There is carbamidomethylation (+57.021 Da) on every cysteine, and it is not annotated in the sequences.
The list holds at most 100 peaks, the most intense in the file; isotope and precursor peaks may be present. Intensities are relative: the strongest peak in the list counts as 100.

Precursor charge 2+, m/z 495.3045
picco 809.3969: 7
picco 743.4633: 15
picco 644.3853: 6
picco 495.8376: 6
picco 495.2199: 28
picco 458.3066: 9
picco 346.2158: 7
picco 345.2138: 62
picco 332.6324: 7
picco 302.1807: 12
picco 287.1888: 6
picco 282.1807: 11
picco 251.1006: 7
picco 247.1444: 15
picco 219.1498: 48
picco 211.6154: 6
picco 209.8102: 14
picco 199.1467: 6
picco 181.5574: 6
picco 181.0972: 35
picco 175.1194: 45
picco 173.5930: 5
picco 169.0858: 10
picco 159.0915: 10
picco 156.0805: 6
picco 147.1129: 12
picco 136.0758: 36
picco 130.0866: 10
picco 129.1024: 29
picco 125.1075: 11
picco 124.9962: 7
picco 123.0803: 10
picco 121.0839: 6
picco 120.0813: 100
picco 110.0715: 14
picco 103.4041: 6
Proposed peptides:
1) FVVVTVPTK | 0.98
PTMs: none
Formula: C48H80N10O12
Calculated mass: 988.5957 Da
Mass error: -1.3 ppm
Bonds covered: 3 of 8
Taxon: Phaeodactylum tricornutum
Neutral mass: 988.594 Da
Matched peaks:
m/z 120.0813: F immonium
m/z 345.2138: y3
m/z 219.1498: a2
m/z 129.1024: y1-H2O
m/z 247.1444: b2
m/z 743.4633: y7
m/z 147.1129: y1
m/z 130.0866: y1-NH3
m/z 346.2158: y3 M+1
m/z 121.0839: F immonium M+1

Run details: The analysed material came from Phaeodactylum tricornutum. Recorded for this sample: strain: Pt1 CCMP2561; material: cells; time: 7 days. The proteins were cleaved with trypsin. How were the spectra acquired? On Q Exactive HF, using HCD.